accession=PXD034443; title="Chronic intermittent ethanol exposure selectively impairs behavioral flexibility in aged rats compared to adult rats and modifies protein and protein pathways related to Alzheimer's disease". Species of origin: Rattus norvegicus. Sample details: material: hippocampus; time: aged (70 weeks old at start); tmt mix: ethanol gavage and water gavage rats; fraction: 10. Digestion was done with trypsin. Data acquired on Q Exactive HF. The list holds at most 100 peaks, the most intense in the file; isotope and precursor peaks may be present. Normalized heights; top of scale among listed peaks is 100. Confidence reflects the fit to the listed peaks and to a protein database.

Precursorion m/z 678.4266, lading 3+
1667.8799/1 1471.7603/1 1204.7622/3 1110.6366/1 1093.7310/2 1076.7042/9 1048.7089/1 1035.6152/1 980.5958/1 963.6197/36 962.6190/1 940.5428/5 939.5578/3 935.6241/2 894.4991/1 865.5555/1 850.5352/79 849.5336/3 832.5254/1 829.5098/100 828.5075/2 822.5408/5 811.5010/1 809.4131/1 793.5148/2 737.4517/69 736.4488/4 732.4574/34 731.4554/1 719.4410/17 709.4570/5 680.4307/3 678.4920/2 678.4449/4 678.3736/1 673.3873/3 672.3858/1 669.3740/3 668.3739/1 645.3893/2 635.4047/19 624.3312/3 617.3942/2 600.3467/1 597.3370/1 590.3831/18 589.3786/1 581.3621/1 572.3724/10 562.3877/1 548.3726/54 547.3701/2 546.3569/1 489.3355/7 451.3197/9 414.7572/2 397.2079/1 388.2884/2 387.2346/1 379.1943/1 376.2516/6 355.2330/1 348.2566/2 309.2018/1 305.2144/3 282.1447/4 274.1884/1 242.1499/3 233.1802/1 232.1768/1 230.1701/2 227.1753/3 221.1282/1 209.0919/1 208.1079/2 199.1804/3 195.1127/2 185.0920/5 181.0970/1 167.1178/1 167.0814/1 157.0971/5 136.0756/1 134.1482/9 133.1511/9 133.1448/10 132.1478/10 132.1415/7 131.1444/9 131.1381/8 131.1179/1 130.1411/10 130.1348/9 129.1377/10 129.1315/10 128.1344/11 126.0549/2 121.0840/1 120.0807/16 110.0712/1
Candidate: [TMTpro]-ALTFLLLQPPSPK[TMTpro]
ID confidence: 99%
Modifications: a TMTpro tag on the N-terminus and a TMTpro tag on K13
Share of listed intensity explained: 90%
Bond coverage: 12 of 12
From protein: WD repeat-containing protein 7 (Wdr7, Q9ERH3)
Residues: 1176-1188
Precursor neutral mass: 2032.258 Da
Order not shown by the fragments: none
Interpreted peaks: 120.0807 -> imm F; 121.0840 -> imm F isotope; 128.1344 -> tag reporter; 129.1315 -> tag reporter; 129.1377 -> tag reporter; 130.1348 -> tag reporter; 130.1411 -> tag reporter; 131.1381 -> tag reporter; 131.1444 -> tag reporter; 132.1415 -> tag reporter; 132.1478 -> tag reporter; 133.1448 -> tag reporter; 133.1511 -> tag reporter; 134.1482 -> tag reporter; 157.0971 -> internal PS-CO; 167.0814 -> internal PS-H2O; 167.1178 -> internal PP-CO; 185.0920 -> internal PS; 195.1127 -> internal PP; 199.1804 -> internal LL-CO; 227.1753 -> internal LL; 242.1499 -> internal LQ; 282.1447 -> internal PPS; 305.2144 -> tag ion; 309.2018 -> y3-H2O++; 348.2566 -> a1+; 355.2330 -> internal LLQ; 376.2516 -> b1+; 379.1943 -> internal PPSP; 451.3197 -> y1+; 489.3355 -> b2+; 548.3726 -> y2+; 562.3877 -> a3+; 572.3724 -> b3-H2O+; 590.3831 -> b3+; 617.3942 -> y3-H2O+; 635.4047 -> y3+; 709.4570 -> a4+; 719.4410 -> b4-H2O+; 732.4574 -> y4+; 737.4517 -> b4+; 811.5010 -> y5-H2O+; 822.5408 -> a5+; 829.5098 -> y5+; 832.5254 -> b5-H2O+; 850.5352 -> b5+; 935.6241 -> a6+; 939.5578 -> y6-H2O+; 940.5428 -> y6-NH3+; 963.6197 -> b6+; 1048.7089 -> a7+; 1076.7042 -> b7+; 1204.7622 -> b8+